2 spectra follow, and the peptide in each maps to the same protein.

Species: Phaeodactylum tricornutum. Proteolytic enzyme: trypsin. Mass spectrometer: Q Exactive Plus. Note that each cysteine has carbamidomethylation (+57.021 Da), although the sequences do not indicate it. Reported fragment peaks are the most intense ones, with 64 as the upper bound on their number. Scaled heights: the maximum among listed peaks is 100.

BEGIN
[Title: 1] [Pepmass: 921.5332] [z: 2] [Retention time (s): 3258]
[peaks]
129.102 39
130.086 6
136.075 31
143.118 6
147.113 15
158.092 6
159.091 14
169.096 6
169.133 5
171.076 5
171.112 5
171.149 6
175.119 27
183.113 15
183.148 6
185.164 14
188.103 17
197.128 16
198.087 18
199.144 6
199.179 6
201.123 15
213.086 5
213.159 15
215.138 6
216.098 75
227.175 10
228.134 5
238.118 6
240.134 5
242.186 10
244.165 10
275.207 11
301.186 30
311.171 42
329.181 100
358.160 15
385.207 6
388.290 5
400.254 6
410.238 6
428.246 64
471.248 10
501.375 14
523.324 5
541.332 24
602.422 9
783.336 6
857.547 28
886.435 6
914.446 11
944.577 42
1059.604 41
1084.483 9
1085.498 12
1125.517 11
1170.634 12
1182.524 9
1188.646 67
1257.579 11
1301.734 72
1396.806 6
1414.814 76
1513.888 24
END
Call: NTLVLLEDSPSATLLKK
ID confidence: confident
Assigned peaks: {"y1-H2O": 129.102, "y1-NH3": 130.086, "y1": 147.113, "internal-LV-CO": 185.164, "a2": 188.103, "internal-TL-H2O": 197.128, "b2-H2O": 198.087, "internal-LL-CO": 199.179, "internal-LV": 213.159, "internal-TL": 215.138, "b2": 216.098, "internal-LL": 227.175, "internal-LK": 242.186, "y2": 275.207, "a3": 301.186, "b3-H2O": 311.171, "b3": 329.181, "internal-LED": 358.160, "y3": 388.290, "a4": 400.254, "b4-H2O": 410.238, "b4": 428.246, "internal-LLED": 471.248, "y4": 501.375, "b5-H2O": 523.324, "b5": 541.332, "y5": 602.422, "y8": 857.547, "y9": 944.577, "y10": 1059.604, "y11-H2O": 1170.634, "y11": 1188.646, "y12": 1301.734, "y13-H2O": 1396.806, "y13": 1414.814, "y14": 1513.888}

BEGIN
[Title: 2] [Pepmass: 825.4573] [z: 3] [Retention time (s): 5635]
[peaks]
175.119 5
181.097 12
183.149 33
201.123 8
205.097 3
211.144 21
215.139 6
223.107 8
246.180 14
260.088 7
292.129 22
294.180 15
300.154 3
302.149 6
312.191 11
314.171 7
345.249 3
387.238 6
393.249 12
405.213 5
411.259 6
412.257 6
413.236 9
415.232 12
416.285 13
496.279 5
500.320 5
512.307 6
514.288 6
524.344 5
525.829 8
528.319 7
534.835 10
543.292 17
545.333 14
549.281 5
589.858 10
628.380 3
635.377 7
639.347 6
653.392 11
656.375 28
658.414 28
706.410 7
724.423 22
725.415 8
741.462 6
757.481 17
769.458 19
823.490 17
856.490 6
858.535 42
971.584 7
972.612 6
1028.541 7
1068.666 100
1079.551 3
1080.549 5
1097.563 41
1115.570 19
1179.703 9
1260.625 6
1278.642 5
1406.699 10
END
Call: LPFGLQLSDGSYQPLTVLEAVVK
ID confidence: confident
Assigned peaks: {"a2": 183.149, "internal-LS": 201.123, "internal-FG": 205.097, "b2": 211.144, "internal-LT": 215.139, "y2": 246.180, "internal-SDG": 260.088, "internal-YQ": 292.129, "internal-PLT-H2O": 294.180, "internal-EAV": 300.154, "internal-PFG": 302.149, "internal-PLT": 312.191, "internal-LEA": 314.171, "y3": 345.249, "a4": 387.238, "internal-PLTV": 411.259, "internal-GLQL": 412.257, "internal-VLEA": 413.236, "b4": 415.232, "y4": 416.285, "a5": 500.320, "internal-PLTVL": 524.344, "y10-H2O 2+": 525.829, "b5": 528.319, "y10 2+": 534.835, "internal-PFGLQ": 543.292, "y5": 545.333, "y11-H2O 2+": 589.858, "a6": 628.380, "b6-NH3": 639.347, "b6": 656.375, "y6": 658.414, "a7": 741.462, "y7": 757.481, "b7": 769.458, "b8": 856.490, "y8": 858.535, "b10": 1028.541, "y10": 1068.666, "b11-H2O": 1097.563, "b11": 1115.570, "y11-NH3": 1179.703, "b12-H2O": 1260.625, "b12": 1278.642, "b13": 1406.699}

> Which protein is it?
Uncharacterized protein (PTTT1_LOCUS44190, A0A8J9XB89).

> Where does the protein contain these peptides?
LPFGLQLSDGSYQPLTVLEAVVK (2-24), NTLVLLEDSPSATLLKK (233-249).

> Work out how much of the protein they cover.
40 of 409 residues covered (10%).